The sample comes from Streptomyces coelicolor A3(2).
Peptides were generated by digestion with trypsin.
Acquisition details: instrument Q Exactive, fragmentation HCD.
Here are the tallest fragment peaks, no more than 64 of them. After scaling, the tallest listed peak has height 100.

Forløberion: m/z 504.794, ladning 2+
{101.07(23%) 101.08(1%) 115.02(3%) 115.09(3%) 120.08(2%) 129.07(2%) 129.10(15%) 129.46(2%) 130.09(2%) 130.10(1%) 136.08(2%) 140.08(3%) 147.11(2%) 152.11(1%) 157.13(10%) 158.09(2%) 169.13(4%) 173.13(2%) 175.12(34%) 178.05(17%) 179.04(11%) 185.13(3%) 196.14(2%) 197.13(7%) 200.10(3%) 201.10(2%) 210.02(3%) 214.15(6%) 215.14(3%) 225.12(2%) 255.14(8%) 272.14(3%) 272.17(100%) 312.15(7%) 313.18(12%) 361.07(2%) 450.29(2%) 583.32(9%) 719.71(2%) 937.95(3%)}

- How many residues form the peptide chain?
  The peptide has 9 residues.

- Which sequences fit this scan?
  LAQLPVDPR
Probability: 99%
Runners-up: none found

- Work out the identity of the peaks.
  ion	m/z
immonium Q	101.07
a2	157.13
y1-NH3	158.09
internal PV-CO	169.13
y1	175.12
b2	185.13
internal PV	197.13
internal AQ	200.10
y2-NH3	255.14
y2	272.17
internal PVD	312.15
b3	313.18
y5	583.32

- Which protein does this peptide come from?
  RNA helicase (hrpA, Q9RKJ4), residues 495 to 503.

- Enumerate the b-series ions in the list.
  b2 and b3.

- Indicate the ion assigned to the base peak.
  m/z 272.17 corresponds to y2, i.e. the last 2 residues (PR), charge 1+.

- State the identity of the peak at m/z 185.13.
  The ion at m/z 185.13 is b2, corresponding to the first 2 residues (LA), charge 1+.